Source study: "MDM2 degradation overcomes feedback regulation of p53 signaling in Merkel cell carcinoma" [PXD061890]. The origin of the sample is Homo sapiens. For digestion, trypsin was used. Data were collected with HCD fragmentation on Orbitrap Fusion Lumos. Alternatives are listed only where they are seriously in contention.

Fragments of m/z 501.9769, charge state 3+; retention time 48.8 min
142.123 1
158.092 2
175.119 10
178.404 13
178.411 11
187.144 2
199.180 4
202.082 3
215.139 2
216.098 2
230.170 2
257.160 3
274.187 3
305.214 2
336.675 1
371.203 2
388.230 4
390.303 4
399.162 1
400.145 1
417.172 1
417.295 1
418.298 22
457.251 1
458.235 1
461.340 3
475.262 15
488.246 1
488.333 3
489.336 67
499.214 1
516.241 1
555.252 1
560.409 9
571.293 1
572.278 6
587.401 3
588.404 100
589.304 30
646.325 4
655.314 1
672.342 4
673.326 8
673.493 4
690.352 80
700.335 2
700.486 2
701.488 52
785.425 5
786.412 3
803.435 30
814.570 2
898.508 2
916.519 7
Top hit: [+304.2071]-LAVLITNSNVR
Confidence in the match: 99%
Mods: a TMTpro tag on the N-terminus; Formula: C60[13C]7H119N17[15N]2O19; Matched intensity: 90%; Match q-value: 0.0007; Source protein: Galactokinase (GALK1, P51570); Location: 218-228; Organism: Homo sapiens; Order not shown by the fragments: none
Ion assignments: 158.092 y1-NH3; 175.119 y1; 187.144 int. IT-CO; 202.082 int. NS; 215.139 int. IT; 216.098 int. TN; 257.160 y2-NH3; 274.187 y2; 305.214 cleaved tag; 336.675 y6-H2O++; 371.203 y3-NH3; 388.230 y3; 390.303 a1; 417.172 int. TNSN; 418.298 b1; 457.251 y4-H2O; 458.235 y4-NH3; 461.340 a2; 475.262 y4; 489.336 b2; 560.409 a3; 571.293 y5-H2O; 572.278 y5-NH3; 588.404 b3; 589.304 y5; 672.342 y6-H2O; 673.326 y6-NH3; 673.493 a4; 690.352 y6; 701.488 b4; 785.425 y7-H2O; 786.412 y7-NH3; 803.435 y7; 814.570 b5; 898.508 y8-H2O; 916.519 y8